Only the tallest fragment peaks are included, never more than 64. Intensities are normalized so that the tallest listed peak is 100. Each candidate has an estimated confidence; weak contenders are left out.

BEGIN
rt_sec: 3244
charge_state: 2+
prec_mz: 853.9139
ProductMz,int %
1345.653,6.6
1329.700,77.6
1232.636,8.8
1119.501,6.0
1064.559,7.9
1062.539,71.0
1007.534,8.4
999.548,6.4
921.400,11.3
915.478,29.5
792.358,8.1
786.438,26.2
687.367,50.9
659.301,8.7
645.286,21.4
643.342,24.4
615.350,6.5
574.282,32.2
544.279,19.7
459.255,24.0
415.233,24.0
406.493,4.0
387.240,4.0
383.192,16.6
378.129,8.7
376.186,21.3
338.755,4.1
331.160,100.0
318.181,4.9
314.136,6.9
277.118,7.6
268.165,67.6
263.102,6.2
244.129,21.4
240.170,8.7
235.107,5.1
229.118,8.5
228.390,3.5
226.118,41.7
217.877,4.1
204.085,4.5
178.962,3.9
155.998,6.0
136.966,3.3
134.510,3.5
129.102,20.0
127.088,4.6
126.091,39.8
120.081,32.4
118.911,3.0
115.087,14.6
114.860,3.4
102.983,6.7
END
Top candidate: FDDPK[Acetyl]FEVIDKPQS (prob. 99%)
Formula: C78H115N17O26 | Calculated monoisotopic mass: 1705.8199 Da | Precursor mass error: -3.9 ppm | Intensity explained: 85% | Bonds covered: 10 of 13 | Protein's organism: Mus musculus | Neutral mass: 1705.813 Da | Order not fixed by the main ion series: F1-D2, P12-S14
Peak annotations: 331.160 -> y3+, 1329.700 -> y11+, 1062.539 -> y9+, 268.165 -> internal PK[Acetyl], 687.367 -> y6+, 226.118 -> internal PQ, 126.091 -> immonium K(ac)-NH3, 120.081 -> immonium F, 574.282 -> y5+, 915.478 -> y8+, 786.438 -> y7+, 643.342 -> internal PK[Acetyl]FEV, 415.233 -> internal PK[Acetyl]F, 459.255 -> y4+, 244.129 -> internal DK, 645.286 -> b5+, 376.186 -> internal FEV, 544.279 -> internal PK[Acetyl]FE, 383.192 -> internal DPK[Acetyl], 921.400 -> b7+, 1232.636 -> y10+, 378.129 -> b3+, 240.170 -> internal PK[Acetyl]-CO, 229.118 -> internal EV, 792.358 -> b6+, 277.118 -> internal FE, 314.136 -> y3-NH3+, 263.102 -> b2+, 235.107 -> a2+, 318.181 -> internal K[Acetyl]F

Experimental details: The biological material was derived from Mus musculus. The study asks how reduced PABPN1 levels cause muscle wasting by comparing proteome and acetylome of mouse muscles expressing shRNA against PABPN1 with control muscles. Acetylated peptides were enriched with anti-acetyl-lysine beads and analysed alongside total proteomes. Experimental condition: genotype: PABPN1 knockdown (shRNA); extract: acetyl-lysine peptide enrichment. The protein sample was treated with trypsin for digestion. What were the spectra measured on? Q Exactive.